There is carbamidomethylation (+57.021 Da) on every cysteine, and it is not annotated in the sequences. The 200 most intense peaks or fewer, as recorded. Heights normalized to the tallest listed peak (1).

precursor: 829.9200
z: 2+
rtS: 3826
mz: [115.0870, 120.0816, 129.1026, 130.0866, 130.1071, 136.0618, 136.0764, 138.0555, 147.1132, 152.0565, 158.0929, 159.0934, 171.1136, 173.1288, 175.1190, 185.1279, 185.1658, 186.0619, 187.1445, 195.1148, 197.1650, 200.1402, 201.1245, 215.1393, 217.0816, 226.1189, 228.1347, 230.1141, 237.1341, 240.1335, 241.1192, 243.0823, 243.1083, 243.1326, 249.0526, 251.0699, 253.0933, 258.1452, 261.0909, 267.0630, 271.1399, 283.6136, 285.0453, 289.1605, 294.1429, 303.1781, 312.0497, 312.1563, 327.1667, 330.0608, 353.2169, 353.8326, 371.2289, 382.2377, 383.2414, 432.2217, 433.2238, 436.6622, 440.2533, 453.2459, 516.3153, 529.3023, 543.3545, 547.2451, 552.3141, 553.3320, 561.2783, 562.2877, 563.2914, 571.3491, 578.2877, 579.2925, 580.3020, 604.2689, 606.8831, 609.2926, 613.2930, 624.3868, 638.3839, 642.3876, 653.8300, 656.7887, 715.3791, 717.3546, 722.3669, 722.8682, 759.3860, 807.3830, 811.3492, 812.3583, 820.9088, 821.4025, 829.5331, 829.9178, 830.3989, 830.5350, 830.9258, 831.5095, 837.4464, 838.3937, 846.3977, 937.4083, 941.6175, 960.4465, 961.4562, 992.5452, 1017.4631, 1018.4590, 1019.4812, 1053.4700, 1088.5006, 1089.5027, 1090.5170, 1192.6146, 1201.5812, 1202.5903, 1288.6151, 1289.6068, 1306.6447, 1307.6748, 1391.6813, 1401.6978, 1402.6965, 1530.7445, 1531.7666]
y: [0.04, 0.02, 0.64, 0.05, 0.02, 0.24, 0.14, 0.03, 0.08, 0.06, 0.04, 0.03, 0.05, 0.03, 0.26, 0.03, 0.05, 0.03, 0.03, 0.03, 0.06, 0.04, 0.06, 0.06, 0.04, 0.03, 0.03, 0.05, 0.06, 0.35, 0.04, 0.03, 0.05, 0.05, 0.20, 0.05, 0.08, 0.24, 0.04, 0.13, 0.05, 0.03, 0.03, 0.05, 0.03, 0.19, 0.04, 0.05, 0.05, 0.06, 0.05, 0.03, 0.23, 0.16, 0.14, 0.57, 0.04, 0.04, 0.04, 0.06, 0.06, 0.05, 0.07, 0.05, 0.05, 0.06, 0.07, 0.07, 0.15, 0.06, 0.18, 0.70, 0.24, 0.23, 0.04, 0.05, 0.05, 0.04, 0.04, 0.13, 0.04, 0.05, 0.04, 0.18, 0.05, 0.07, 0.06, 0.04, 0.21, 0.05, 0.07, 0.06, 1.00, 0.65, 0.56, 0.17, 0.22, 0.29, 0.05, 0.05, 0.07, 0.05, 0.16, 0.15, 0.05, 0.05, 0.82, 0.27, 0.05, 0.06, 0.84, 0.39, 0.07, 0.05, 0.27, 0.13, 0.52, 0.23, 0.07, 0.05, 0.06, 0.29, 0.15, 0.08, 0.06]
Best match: KELSLAGNELGDEGAR
Confidence in the match: confident, 99%
Close rivals: nothing close
Mods: none | Elemental formula: C68H115N21O27 | Mass error: -1.0 ppm | Bond coverage: 14 of 15 | Source protein: Ribonuclease inhibitor (RNH1, P13489) | Location: 287-302
Explained peaks: 158.0929 = y1-17 | 171.1136 = internal-LG | 173.1288 = internal-LS-28 | 175.1190 = y1 | 185.1279 = internal-LA | 201.1245 = internal-LS | 215.1393 = internal-EL-28 | 240.1335 = b2-18 | 241.1192 = b2-17 | 243.1083 = internal-AGN | 243.1326 = internal-EL | 258.1452 = b2 | 303.1781 = y3 | 353.2169 = b3-18 | 371.2289 = b3 | 432.2217 = y4 | 433.2238 = y4 isotope | 440.2533 = b4-18 | 543.3545 = a5 | 547.2451 = y5 | 553.3320 = b5-18 | 571.3491 = b5 | 604.2689 = y6 | 642.3876 = b6 | 717.3546 = y7 | 820.9088 = precursor-18^2 | 829.9178 = precursor^2 | 846.3977 = y8 | 960.4465 = y9 | 961.4562 = y9 isotope | 1017.4631 = y10 | 1018.4590 = y10 isotope | 1088.5006 = y11 | 1089.5027 = y11 isotope | 1201.5812 = y12 | 1202.5903 = y12 isotope | 1288.6151 = y13 | 1401.6978 = y14 | 1402.6965 = y14 isotope | 1530.7445 = y15

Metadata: The origin of the sample is Homo sapiens. The sample: material: colon mucosa biopsy (sigmoid); clinical group: ulcerative colitis (non-inflamed tissue); method: nanoLC C18, Q Exactive Plus, positive DDA, label-free. Fragmentation was carried out by HCD.